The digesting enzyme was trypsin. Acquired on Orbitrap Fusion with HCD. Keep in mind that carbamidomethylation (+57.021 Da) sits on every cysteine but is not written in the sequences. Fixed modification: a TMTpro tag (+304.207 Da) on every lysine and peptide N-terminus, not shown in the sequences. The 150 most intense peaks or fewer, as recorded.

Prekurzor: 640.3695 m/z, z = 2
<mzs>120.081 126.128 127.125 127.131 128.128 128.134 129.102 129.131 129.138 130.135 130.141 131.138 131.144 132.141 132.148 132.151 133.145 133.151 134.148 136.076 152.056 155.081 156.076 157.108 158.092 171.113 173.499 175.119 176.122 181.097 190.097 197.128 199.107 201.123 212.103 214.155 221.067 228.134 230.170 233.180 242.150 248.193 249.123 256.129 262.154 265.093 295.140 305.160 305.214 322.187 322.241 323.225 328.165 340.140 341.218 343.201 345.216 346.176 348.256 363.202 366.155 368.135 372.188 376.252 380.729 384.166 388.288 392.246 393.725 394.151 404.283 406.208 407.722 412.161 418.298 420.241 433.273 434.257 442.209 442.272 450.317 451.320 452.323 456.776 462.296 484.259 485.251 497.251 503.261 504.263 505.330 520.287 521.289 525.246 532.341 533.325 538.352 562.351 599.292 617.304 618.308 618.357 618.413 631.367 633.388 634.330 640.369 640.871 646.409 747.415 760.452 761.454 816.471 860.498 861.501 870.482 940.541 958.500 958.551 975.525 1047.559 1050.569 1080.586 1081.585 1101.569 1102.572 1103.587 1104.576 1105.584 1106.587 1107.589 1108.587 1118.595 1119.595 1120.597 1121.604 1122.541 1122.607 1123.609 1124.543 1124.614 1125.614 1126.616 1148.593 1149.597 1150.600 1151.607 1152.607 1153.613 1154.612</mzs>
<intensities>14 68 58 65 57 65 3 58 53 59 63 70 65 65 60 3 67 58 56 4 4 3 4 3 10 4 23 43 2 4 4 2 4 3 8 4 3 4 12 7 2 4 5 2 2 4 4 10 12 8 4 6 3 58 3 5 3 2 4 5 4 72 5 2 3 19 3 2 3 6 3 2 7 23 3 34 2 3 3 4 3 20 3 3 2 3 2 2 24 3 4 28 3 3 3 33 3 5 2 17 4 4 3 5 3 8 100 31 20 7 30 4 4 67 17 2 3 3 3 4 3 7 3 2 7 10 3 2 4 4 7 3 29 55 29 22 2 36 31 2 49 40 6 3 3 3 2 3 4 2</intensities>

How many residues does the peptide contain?
Number of residues: 8.

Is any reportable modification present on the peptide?
Negative.

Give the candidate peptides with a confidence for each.
DIINPTFR (secure)

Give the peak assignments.
120.08 (Imm-F) | 126.13 (tag reporter) | 127.13 (tag reporter) | 127.13 (tag reporter) | 128.13 (tag reporter) | 128.13 (tag reporter) | 129.13 (tag reporter) | 129.14 (tag reporter) | 130.14 (tag reporter) | 130.14 (tag reporter) | 131.14 (tag reporter) | 131.14 (tag reporter) | 132.14 (tag reporter) | 132.15 (tag reporter) | 132.15 (tag reporter) | 133.15 (tag reporter) | 133.15 (tag reporter) | 134.15 (tag reporter) | 157.11 (y1-H2O) | 158.09 (y1-NH3) | 175.12 (y1) | 176.12 (y1 iso1) | 305.16 (y2-NH3) | 305.21 (intact tag) | 322.19 (y2) | 328.17 (internal PTF-H2O) | 341.22 (internal IIN) | 346.18 (internal PTF) | 392.25 (a1) | 406.21 (y3-NH3) | 420.24 (b1) | 503.26 (y4-NH3) | 504.26 (y4-NH3 iso1) | 505.33 (a2) | 520.29 (y4) | 521.29 (y4 iso1) | 533.33 (b2) | 617.30 (y5-NH3) | 618.31 (y5-NH3 iso1) | 618.41 (a3) | 631.37 (p-H2O^2) | 634.33 (y5) | 640.37 (p^2) | 640.87 (p^2 iso1) | 646.41 (b3) | 747.42 (y6) | 760.45 (b4) | 761.45 (b4 iso1) | 860.50 (y7) | 861.50 (y7 iso1) | 940.54 (b6-H2O) | 958.55 (b6)

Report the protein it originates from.
Di-N-acetylchitobiase (Ctbs, Q01460), residues 97 to 104.

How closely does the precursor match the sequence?
Calculated m/z: 640.3701; error: -1.0 ppm.

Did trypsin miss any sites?
There are none.

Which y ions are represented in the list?
y1, y2, y4, y5, y6 and y7.